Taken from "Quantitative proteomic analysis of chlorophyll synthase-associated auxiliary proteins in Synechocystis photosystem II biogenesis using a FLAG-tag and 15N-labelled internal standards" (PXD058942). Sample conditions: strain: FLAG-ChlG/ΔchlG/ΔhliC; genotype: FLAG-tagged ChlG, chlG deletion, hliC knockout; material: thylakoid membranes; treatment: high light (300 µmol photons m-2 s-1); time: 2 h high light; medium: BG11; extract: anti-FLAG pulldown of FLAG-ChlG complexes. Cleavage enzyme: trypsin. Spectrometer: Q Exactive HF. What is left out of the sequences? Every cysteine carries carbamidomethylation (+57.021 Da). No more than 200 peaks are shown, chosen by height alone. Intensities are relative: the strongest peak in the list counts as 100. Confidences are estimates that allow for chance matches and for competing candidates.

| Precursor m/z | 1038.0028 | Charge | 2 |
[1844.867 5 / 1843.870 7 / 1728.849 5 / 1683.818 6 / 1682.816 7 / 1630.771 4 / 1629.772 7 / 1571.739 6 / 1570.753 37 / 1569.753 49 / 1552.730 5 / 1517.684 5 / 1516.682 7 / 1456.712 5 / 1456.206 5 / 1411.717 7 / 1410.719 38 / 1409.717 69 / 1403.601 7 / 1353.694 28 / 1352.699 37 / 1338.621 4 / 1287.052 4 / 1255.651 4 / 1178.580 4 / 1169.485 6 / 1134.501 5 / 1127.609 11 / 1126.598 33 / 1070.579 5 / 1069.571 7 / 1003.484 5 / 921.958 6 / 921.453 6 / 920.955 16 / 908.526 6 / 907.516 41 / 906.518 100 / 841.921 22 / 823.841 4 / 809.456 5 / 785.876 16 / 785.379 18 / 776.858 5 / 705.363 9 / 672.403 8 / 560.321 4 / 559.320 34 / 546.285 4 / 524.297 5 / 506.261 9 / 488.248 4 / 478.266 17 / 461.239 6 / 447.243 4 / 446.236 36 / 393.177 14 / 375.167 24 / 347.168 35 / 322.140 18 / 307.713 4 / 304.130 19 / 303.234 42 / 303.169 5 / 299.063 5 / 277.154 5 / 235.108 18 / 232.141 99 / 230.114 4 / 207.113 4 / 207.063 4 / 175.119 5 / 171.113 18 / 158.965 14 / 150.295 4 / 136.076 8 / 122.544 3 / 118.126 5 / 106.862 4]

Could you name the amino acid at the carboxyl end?
Residue: arginine (R).

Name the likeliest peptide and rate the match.
YASALCGPEGYPHLIVDGR
Assignment confidence: very strong

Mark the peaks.
136.076: immonium Y, 175.119: y1, 207.113: a2, 230.114: int(ASA), 232.141: y2, 235.108: b2, 304.130: b3-H2O, 322.140: b3, 347.168: y3, 375.167: b4-H2O, 393.177: b4, 446.236: y4, 447.243: y4+i, 478.266: a5, 488.248: b5-H2O, 506.261: b5, 559.320: y5, 560.321: y5+i, 672.403: y6, 705.363: y13^2, 776.858: y14-NH3^2, 785.379: y14^2, 785.876: y14^2+i, 809.456: y7, 841.921: y15^2, 906.518: y8, 907.516: y8+i, 908.526: y8+2i, 920.955: y17^2, 921.453: y17^2+i, 921.958: y17^2+2i, 1069.571: y9, 1070.579: y9+i, 1126.598: y10, 1127.609: y10+i, 1169.485: b11, 1255.651: y11, 1352.699: y12, 1353.694: y12+i, 1403.601: b13, 1409.717: y13, 1410.719: y13+i, 1411.717: y13+2i, 1516.682: b14, 1517.684: b14+i, 1552.730: y14-NH3, 1569.753: y14, 1570.753: y14+i, 1629.772: b15, 1630.771: b15+i, 1728.849: b16, 1843.870: b17, 1844.867: b17+i